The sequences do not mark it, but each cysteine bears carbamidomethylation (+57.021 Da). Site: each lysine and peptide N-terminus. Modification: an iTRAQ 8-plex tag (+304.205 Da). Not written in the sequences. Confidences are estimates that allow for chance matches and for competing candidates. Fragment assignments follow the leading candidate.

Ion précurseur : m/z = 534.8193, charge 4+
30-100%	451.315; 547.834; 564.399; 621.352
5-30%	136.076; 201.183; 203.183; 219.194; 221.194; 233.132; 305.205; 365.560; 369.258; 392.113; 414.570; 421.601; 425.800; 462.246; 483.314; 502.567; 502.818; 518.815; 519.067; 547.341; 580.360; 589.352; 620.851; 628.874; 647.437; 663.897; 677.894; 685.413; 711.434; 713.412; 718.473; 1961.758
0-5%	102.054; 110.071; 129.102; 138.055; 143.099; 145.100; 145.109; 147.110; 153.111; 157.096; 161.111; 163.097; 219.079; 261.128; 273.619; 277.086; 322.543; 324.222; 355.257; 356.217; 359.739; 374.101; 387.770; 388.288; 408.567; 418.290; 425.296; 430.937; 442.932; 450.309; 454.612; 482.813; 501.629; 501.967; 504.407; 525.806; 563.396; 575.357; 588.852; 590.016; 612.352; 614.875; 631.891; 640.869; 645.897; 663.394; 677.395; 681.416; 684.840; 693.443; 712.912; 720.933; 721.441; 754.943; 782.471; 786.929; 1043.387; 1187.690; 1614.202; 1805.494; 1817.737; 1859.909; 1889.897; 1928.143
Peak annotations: {"451.315": "y(1)", "564.399": "y(2)", "711.434": "y(3)", "356.217": "y(3)^2+", "782.471": "y(4)", "369.258": "b(1)^2+", "425.800": "b(2)^2+", "483.314": "b(3)^2+", "547.834": "b(4)^2+", "621.352": "b(5)^2+", "677.894": "b(6)^2+", "713.412": "b(7)^2+", "786.929": "b(8)^2+", "647.437": "y(3)-CH4SO", "324.222": "y(3)-CH4SO^2+", "718.473": "y(4)-CH4SO", "612.352": "b(5)-H2O^2+", "518.815": "parent-CH4SO^4+", "219.079": "int AM(+15.99)", "233.132": "int M(+15.99)I-CO", "261.128": "int M(+15.99)I", "277.086": "int EM(+15.99)", "374.101": "int DEM(+15.99)-H2O", "392.113": "int DEM(+15.99)", "102.054": "immonium E", "519.067": "parent-CH4SO^4+ iso1"}
Putative peptide: KIDEM(+15.99)IAM(+15.99)LK, confident
Mods: oxidation on M5 and oxidation on M8
Chemical formula: C73[13C]21H166N21[15N]3O26S2
Monoisotopic mass: 2135.2462 Da
Mass error: +0.9 ppm
Share of listed intensity explained: 56%
Backbone bonds with an ion: 9 of 9
Observed mass: 2135.248 Da
Order not fixed by the main ion series: none

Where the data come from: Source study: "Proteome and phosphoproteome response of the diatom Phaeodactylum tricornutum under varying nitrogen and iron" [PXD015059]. Sample: Phaeodactylum tricornutum. Sample conditions: material: cells; fraction: fraction 1. MS/MS acquired on LTQ Orbitrap Velos.